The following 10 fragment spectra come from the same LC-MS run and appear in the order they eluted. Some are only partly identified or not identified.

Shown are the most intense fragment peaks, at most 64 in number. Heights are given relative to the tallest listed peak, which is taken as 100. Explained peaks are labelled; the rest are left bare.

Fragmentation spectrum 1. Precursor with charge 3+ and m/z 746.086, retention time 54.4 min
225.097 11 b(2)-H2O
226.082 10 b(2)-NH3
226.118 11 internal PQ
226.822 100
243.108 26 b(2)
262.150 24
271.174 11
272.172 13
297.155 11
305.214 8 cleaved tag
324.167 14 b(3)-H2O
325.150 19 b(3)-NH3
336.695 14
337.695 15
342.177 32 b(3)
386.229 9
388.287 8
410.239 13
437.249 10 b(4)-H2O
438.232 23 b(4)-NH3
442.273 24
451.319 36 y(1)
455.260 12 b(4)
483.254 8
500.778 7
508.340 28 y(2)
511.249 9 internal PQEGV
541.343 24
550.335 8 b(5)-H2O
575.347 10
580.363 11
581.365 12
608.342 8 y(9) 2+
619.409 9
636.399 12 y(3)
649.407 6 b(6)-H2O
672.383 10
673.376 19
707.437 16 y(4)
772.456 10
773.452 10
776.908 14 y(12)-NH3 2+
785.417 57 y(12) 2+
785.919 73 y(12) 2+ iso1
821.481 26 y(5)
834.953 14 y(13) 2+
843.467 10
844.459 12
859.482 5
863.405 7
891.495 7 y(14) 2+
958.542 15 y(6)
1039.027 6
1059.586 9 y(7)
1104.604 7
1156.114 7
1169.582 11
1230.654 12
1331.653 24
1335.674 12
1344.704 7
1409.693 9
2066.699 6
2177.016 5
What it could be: {"QNVLLVPQEGVTHNAQGK[+304.2071]": "high"}
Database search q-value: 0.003 | Stretches of unproven order: Q1-N2, P7-E9, G10-V11

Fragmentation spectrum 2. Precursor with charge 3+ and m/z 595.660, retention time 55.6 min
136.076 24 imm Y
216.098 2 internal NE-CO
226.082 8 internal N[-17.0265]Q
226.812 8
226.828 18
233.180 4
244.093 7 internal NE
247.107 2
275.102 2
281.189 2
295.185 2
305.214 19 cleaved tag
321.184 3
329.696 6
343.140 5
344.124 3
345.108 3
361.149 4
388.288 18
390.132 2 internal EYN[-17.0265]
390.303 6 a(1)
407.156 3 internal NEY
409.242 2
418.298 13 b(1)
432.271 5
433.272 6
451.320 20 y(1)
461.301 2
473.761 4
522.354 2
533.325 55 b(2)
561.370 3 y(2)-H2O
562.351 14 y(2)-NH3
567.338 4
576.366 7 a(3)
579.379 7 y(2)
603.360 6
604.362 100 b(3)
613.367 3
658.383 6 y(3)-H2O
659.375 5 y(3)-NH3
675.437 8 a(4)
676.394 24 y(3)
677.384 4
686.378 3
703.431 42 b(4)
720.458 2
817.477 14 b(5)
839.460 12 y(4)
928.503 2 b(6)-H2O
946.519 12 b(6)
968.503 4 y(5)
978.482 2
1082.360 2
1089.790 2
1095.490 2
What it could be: {"[+304.2071]-IDAVNEYN[-17.0265]QK[+304.2071]": "medium"}

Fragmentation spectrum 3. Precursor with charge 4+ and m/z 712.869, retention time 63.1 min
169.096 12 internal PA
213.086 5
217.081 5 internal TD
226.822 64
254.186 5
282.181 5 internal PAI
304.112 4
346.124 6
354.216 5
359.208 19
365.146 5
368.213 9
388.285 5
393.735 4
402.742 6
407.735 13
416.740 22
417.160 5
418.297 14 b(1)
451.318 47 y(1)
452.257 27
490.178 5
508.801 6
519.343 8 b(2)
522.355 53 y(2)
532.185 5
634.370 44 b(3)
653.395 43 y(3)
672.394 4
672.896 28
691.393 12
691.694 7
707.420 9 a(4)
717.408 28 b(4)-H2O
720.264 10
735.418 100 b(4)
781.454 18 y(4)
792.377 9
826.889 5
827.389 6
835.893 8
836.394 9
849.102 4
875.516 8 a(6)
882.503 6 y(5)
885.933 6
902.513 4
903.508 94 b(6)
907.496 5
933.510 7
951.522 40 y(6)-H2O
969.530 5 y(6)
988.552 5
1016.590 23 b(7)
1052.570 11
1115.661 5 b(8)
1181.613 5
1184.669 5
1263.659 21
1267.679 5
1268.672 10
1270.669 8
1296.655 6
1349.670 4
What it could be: {"[+304.2071]-LTDTPAIVTTDADEMSTQMAK[+304.2071] picked at isotope +1": "high"}
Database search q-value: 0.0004 | Stretches of unproven order: P5-A6, T9-M15

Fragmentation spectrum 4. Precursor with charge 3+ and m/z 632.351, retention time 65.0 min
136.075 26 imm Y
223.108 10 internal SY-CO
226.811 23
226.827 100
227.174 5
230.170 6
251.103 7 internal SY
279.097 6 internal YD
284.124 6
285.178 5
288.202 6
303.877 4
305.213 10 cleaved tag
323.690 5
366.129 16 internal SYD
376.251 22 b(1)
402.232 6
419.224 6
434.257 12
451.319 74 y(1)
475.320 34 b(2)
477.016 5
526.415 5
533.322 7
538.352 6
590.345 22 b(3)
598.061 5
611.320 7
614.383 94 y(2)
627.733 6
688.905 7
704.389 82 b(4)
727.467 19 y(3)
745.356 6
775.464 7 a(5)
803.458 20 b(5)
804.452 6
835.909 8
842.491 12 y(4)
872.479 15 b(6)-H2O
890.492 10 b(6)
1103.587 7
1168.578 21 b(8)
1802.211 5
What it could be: {"[+304.2071]-AVN[+0.9840]NVSYDIYK[+304.2071]": "high"}
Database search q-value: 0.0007 | Source protein: Putative oligopeptide transport system ATP-binding protein (appD, Q6ML33) | Stretches of unproven order: none

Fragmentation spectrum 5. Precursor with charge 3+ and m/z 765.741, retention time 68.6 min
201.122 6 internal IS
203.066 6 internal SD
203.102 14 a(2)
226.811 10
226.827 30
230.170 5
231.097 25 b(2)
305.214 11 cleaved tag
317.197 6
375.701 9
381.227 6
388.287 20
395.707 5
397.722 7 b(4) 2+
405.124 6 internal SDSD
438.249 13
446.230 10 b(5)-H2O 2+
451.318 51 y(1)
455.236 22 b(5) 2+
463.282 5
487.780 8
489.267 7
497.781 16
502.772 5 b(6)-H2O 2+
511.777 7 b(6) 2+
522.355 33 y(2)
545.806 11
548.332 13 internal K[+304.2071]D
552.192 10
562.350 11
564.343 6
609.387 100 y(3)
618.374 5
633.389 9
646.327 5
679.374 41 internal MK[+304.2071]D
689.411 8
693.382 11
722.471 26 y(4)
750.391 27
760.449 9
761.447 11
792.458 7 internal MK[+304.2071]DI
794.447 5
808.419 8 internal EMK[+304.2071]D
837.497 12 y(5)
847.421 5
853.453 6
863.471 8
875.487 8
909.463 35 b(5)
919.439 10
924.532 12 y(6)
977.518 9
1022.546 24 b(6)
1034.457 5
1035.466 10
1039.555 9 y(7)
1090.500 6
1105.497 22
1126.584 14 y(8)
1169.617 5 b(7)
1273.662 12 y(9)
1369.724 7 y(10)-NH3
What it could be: {"TEMK[+304.2071]DIFSDSDISAK[+304.2071]": "high"}
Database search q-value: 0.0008 | Source protein: DNA-directed RNA polymerase subunit beta (rpoB, Q6MJ09) | Stretches of unproven order: T1-E2, M3-K4

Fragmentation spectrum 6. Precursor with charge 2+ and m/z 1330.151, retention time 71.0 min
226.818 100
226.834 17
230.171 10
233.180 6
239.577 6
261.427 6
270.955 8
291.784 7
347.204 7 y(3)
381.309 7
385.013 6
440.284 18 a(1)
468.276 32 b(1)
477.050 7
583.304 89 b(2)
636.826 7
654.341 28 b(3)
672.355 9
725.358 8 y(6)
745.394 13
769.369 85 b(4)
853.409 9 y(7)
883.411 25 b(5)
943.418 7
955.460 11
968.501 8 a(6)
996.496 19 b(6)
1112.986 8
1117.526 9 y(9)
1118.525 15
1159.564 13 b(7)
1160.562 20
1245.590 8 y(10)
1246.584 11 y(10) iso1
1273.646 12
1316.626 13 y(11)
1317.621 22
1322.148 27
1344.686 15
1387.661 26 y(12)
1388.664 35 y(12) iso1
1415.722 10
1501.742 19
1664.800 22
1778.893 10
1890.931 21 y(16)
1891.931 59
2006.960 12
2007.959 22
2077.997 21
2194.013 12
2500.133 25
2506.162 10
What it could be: {"[+304.2071]-YDAN[+0.9840]NIYLAAQYTQTYNATR": "high"}
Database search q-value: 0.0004 | Stretches of unproven order: Y12-T13, T15-N17, A18-R20

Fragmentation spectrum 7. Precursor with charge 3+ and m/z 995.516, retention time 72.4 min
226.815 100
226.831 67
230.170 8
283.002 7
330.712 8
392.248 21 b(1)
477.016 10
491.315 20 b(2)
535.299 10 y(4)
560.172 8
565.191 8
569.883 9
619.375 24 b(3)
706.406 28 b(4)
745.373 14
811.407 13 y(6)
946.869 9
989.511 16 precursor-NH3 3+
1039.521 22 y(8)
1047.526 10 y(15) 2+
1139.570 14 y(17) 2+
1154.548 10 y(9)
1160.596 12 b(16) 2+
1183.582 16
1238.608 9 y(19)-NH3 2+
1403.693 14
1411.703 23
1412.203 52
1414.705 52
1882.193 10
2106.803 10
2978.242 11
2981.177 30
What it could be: {"[+304.2071]-SVQSPSGYASK[+304.2071]EDEVFEFNVR picked at isotope +1": "high"}
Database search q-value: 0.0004 | Source protein: Putative lipoprotein (Bd0296, Q6MR05) | Stretches of unproven order: P5-S6, G7-E12, E14-V15, F18-R21

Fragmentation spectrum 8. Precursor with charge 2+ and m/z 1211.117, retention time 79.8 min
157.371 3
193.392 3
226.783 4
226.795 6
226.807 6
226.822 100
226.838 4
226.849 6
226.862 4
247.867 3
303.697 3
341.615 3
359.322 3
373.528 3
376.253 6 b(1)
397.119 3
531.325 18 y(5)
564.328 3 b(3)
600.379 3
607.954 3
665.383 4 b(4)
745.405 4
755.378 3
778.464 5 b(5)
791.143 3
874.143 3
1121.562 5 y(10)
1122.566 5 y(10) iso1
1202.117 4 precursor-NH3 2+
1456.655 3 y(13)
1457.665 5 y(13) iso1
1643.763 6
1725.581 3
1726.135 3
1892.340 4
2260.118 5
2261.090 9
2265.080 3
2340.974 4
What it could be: {"[+304.2071]-ATSTISVGYDNFDVDALTAR picked at isotope +1": "fairly high"}
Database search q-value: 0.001 | Stretches of unproven order: T2-S3, S6-V7, G8-D10, N11-D15, A16-R20

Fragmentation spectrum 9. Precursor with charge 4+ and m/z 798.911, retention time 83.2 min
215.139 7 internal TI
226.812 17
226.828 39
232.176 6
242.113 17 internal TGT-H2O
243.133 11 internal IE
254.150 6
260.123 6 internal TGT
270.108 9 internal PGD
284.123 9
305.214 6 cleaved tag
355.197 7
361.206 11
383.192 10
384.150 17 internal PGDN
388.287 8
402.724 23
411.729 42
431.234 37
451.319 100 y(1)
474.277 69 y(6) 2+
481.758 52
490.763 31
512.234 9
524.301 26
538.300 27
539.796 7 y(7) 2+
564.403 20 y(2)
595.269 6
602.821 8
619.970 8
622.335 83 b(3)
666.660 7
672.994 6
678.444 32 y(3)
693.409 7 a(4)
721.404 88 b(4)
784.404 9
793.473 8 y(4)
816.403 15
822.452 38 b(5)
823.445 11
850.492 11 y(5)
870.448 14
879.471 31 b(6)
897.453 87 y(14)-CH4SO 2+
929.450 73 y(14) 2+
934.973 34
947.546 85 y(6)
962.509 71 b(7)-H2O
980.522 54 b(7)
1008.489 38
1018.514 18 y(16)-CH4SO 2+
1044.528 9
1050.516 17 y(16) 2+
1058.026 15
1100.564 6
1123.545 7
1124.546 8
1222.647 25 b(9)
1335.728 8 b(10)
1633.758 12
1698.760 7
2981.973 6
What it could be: {"[+304.2071]-TTDVTGTIELPEGVEM[+15.9949]VMPGDNIK[+304.2071] with a sodium ion in place of a proton (+21.982 Da); the site is not settled": "fairly high"}

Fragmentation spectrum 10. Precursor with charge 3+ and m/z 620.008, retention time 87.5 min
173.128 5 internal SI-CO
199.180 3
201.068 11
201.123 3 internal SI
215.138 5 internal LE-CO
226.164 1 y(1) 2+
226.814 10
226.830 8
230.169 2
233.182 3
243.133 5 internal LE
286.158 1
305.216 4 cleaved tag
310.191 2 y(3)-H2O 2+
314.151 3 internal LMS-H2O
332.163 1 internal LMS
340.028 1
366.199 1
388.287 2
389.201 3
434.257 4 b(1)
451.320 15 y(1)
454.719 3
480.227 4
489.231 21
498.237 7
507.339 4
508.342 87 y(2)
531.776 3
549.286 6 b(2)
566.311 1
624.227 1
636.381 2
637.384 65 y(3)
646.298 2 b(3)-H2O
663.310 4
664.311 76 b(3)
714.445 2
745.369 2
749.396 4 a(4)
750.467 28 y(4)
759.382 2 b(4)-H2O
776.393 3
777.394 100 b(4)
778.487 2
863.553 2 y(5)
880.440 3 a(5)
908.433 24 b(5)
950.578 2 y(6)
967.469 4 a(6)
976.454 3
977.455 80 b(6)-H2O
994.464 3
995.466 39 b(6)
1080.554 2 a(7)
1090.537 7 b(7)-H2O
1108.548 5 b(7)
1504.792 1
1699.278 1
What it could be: {"[+304.2071]-EDDLMSILEGK[+304.2071]": "high"}
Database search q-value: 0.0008 | Source protein: Uncharacterized protein (Bd2369, Q6MKL9) | Stretches of unproven order: none

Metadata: The proteins were cleaved with trypsin. The mass spectrometer was Orbitrap Fusion Lumos.